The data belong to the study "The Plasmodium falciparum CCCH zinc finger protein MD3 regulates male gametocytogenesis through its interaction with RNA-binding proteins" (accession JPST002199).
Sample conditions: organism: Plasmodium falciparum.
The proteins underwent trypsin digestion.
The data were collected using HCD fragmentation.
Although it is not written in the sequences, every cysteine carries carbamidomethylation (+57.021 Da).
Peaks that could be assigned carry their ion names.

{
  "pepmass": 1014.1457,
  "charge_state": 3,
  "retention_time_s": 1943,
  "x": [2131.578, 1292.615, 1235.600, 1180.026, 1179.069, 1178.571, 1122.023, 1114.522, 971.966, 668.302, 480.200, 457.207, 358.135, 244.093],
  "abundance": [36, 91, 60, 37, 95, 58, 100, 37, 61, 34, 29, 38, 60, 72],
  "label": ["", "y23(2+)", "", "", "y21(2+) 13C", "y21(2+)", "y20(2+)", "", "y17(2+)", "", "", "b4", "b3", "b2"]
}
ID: NENVDIIANDQGNRTTPSYVAFTDTER, probability 60% / anything else, probability 40%
Observed mass: 3039.415 Da